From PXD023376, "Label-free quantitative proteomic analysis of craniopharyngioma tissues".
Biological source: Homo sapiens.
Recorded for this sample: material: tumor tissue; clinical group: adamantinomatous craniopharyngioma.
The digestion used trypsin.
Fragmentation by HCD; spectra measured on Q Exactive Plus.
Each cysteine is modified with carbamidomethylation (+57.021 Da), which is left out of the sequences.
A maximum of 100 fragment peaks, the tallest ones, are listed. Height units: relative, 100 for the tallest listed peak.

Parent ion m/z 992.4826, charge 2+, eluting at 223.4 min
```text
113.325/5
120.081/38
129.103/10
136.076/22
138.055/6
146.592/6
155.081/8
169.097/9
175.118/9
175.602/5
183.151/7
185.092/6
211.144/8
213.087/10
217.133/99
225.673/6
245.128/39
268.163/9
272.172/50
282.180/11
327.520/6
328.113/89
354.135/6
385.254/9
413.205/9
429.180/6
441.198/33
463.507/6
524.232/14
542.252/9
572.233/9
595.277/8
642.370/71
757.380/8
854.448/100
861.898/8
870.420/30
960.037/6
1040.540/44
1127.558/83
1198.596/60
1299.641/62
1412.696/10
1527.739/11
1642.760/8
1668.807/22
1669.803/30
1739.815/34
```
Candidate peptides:
* PFPDDLTASWPDWALPR (0.99)
Modified residues: none
Formula: C94H130N22O26
Monoisotopic mass: 1982.9527 Da
Precursor error: -1.0 ppm
Species: Homo sapiens
Observed mass: 1982.951 Da
Peptide ends: one end was not made by the enzyme
Residues whose order the peaks leave open: P1-F2, P3-D5, S9-W10, P11-D12, W13-A14
Fragment assignments: y7 (854.448); a2 (217.133); PDD internal (328.113); y9 (1127.558); y5 (642.370); y11 (1299.641); y10 (1198.596); y2 (272.172); b2 (245.128); immonium F (120.081); PDDL internal (441.198); y15^2 (870.420); ALP internal (282.180); PD internal (213.087); y1 (175.118); b5 (572.233); y3 (385.254); LP internal (211.144); y15-NH3^2 (861.898); PD-CO internal (185.092)